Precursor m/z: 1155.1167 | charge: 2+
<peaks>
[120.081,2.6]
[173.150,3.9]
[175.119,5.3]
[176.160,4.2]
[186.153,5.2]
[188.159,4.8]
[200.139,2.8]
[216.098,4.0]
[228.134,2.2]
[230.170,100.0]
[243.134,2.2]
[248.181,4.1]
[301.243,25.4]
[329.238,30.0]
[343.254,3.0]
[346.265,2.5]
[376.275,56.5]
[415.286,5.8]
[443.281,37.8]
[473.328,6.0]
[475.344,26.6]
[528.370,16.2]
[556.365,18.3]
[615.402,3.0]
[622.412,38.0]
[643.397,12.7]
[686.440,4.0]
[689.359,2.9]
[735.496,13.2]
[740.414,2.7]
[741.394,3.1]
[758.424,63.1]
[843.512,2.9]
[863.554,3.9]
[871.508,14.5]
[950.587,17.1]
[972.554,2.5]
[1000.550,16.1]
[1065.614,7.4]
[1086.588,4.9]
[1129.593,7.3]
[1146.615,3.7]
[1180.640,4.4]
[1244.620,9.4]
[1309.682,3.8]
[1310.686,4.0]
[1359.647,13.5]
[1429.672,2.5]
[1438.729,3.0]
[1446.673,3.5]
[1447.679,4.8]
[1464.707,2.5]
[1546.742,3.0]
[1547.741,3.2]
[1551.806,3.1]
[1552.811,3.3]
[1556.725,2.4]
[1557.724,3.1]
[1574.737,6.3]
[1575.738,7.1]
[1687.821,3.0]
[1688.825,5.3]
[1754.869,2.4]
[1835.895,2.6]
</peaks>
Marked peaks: y_1+ +K(tmt) 376.28, y_2+ +V 475.34, y_3+ +F 622.41, y_4+ +I 735.50, y_5+ +Q 863.55, y_6+ +S 950.59, y_7+ +D 1065.61, y_8+ +D 1180.64, y_9+ +E 1309.68, y_10+ +E 1438.73, y_11+ +L 1551.81, b_1+ +(tmt)-V 329.24, b_2+ +N 443.28, b_3+ +L 556.37, b_4+ +S 643.40, b_5+ +D 758.42, b_6+ +L 871.51, b_7+ +E 1000.55, b_8+ +E 1129.59, b_9+ +D 1244.62, b_10+ +D 1359.65, b_11+ +S 1446.67, b_12+ +Q 1574.74, b_13+ +I 1687.82, b_5-H2O+ 740.41, b_5-NH3+ 741.39, b_12-H2O+ 1556.73, b_12-NH3+ 1557.72, a_1+ 301.24, a_2+ 415.29, a_3+ 528.37, a_4+ 615.40, a_6+ 843.51, a_7+ 972.55, a_12+ 1546.74, NL-CO internal 200.14, SQ internal 216.10, NL internal 228.13, LE internal 243.13, imm F 120.08, cleaved tag 230.17, y_9+ isotope 1310.69, b_11+ isotope 1447.68, a_12+ isotope 1547.74, y_11+ isotope 1552.81, b_12+ isotope 1575.74, b_13+ isotope 1688.83
Proposed peptides:
1. (tmt)-VNLSDLEEDDSQIFVK(tmt) [very strong]
Modifications: a TMT 6/10/11-plex tag on the N-terminus and a TMT 6/10/11-plex tag on K16 | Calculated mass: 2308.2204 Da | Mass error: -0.7 ppm | Share of listed intensity explained: 91% | Backbone bonds with an ion: 15 of 15 | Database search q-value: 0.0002 | From protein: LD22662p (SNF4Agamma, Q9VDD2) | Residues: 911-926 | Neutral mass: 2308.219 Da

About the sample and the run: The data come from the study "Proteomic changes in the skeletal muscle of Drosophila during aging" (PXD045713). The biological source of the sample is Drosophila melanogaster. Conditions of this sample: run type: fraction series; strain: w1118; material: thorax (skeletal muscle), male; mixed conditions: age 1 week and 8 weeks; fraction: 11. The protease used was trypsin. Note that the data were acquired on Orbitrap Fusion with HCD fragmentation.